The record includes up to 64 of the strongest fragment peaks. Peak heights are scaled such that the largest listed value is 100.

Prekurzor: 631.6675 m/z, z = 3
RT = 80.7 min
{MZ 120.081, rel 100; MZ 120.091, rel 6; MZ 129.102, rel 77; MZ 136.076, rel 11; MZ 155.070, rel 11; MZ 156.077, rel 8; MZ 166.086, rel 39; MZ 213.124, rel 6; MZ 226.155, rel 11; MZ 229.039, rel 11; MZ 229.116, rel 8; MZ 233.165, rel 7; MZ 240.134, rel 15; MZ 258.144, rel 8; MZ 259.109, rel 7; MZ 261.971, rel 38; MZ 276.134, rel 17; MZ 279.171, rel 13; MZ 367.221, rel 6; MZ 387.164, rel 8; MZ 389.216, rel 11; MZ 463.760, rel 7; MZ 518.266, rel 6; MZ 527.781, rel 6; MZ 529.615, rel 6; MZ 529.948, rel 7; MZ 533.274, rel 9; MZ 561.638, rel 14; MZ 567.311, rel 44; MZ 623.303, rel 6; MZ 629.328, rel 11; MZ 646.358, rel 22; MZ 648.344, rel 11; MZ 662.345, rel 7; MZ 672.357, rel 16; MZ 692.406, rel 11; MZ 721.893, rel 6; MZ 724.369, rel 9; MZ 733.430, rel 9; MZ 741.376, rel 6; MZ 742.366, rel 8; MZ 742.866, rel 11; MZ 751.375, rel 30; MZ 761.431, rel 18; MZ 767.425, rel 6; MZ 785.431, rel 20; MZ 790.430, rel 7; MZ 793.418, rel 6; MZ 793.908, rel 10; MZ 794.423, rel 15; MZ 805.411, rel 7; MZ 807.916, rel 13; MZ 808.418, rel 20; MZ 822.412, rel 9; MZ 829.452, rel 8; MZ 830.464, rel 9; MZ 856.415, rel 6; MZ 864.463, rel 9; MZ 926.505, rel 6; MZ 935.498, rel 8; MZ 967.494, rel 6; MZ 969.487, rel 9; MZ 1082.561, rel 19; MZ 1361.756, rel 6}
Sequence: KEFQLFSSPHGKDLLF
Probability: 99%
Other possibilities: -
Calculated monoisotopic mass: 1891.9832 Da
Precursor error: -1.4 ppm
Matched intensity: 48%
Bond coverage: 10 of 15
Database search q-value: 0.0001
Protein: Serotransferrin (TF, P02787)
Protein positions: 299-314
Measured neutral mass: 1891.981 Da
Residues whose order the peaks leave open: K1-E2, F3-Q4, G11-D13
Fragment matches:
ion	m/z
imm F	120.081
y1	166.086
b2-H2O	240.134
b2	258.144
int. FQ	276.134
y2	279.171
int. FQL	389.216
y8²⁺	463.760
b4	533.274
b5-NH3	629.328
b5	646.358
int. PHGKDL	648.344
y12-NH3²⁺	672.357
y6	692.406
b13-H2O²⁺	742.366
b13-NH3²⁺	742.866
b13²⁺	751.375
b6	793.418
b14²⁺	807.916
b14²⁺+i	808.418
y7	829.452
b15²⁺	864.463
y8	926.505
b8	967.494
y10-H2O	1082.561

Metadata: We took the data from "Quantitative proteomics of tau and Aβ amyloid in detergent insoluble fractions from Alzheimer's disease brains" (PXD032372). Sample organism: Homo sapiens. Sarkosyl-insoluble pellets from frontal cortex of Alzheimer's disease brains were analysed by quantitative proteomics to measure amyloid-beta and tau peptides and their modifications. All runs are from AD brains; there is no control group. Conditions of this sample: material: frontal cortex; clinical group: Alzheimer's disease. enzyme=Lys-N. For these measurements the instrument was Orbitrap Eclipse and fragmentation was done by HCD.